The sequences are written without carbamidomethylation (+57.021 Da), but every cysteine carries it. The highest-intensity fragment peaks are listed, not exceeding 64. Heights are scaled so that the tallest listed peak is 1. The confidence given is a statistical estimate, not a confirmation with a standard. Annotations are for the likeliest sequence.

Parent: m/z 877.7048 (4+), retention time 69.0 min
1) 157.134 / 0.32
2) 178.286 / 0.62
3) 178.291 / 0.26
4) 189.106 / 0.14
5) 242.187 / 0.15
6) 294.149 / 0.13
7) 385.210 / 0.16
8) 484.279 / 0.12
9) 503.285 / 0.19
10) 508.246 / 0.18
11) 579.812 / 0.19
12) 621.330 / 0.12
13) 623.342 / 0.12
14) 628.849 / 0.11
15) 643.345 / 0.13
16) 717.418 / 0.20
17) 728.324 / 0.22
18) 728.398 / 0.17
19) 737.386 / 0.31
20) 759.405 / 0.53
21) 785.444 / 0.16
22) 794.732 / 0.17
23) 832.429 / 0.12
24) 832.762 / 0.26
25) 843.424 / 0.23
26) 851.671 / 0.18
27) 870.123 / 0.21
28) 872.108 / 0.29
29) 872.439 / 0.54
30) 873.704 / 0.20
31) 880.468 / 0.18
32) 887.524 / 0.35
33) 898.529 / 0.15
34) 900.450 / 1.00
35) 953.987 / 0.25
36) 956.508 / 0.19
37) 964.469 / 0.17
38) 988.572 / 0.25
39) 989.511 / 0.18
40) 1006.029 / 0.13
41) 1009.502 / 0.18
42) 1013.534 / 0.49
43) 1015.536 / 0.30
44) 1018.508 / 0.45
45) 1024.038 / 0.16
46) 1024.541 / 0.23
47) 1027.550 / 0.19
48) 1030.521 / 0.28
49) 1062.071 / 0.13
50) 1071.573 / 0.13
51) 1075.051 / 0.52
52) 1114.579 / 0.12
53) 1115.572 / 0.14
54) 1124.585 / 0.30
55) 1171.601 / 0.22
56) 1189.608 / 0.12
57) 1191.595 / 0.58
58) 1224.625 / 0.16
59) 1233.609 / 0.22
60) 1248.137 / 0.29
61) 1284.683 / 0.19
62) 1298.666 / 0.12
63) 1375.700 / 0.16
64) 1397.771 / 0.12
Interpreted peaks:
ion	m/z
y2-H2O	242.19
y5	623.34
y6	737.39
b22+++	794.73
b23+++	832.43
b23+++ isotope	832.76
b24+++	870.12
y7	900.45
y8	1013.53
b19++	1024.04
b19++ isotope	1024.54
y18-NH3++	1030.52
b10	1124.59
b22++	1191.60
b23++	1248.14
y11	1298.67
y24-H2O++	1375.70
Ranking:
- VKETPNATWPVHAVITNSTYDGLLYNTDFIK [90%]
Modifications: none; Elemental formula: C161H243N39O49; Monoisotopic mass: 3506.7722 Da; Precursor mass error: +5.1 ppm; Share of listed intensity explained: 32%; Cleavages seen: 8 of 30; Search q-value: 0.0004; From protein: Inducible lysine decarboxylase (cadA, P0A9H4); Location: 289-319; Precursor neutral mass: 3506.790 Da

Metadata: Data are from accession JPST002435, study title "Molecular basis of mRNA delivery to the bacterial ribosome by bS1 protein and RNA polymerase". Source organism: Escherichia coli. Digested with trypsin. Instrument and fragmentation method: Orbitrap Fusion Lumos, HCD.